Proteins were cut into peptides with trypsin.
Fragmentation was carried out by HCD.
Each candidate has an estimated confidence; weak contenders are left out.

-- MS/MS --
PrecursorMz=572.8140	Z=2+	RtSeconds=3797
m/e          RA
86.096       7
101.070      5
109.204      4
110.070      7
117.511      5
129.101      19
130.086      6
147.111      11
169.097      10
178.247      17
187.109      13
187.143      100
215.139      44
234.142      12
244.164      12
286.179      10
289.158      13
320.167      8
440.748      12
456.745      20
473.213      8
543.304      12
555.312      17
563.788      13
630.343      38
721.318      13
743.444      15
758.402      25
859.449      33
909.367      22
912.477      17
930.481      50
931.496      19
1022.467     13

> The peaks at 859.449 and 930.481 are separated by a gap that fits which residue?
The interval measures 71.032 and matches alanine (A), residue mass 71.037.

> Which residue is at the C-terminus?
Lysine (K).

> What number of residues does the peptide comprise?
It contains 12 residues.

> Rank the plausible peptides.
TLATGAPLDASK
ID confidence: very strong, 99%
Not ruled out: none

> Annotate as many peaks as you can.
mz,ion
86.10,imm. L/I
129.10,y1-18
130.09,y1-17
147.11,y1
169.10,int AP
187.14,a2
215.14,b2
234.14,y2
286.18,b3
456.75,y10-18^2
630.34,y6
758.40,y8
859.45,y9
912.48,y10-18
930.48,y10

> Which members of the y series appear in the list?
y1, y2, y6, y8, y9 and y10.

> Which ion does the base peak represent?
m/z 187.143: a2, the first 2 residues (TL), charge 1+, minus CO.

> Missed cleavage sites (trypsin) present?
No, none.

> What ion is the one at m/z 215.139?
The peak at m/z 215.139 is b2: the first 2 residues (TL), charge 1+.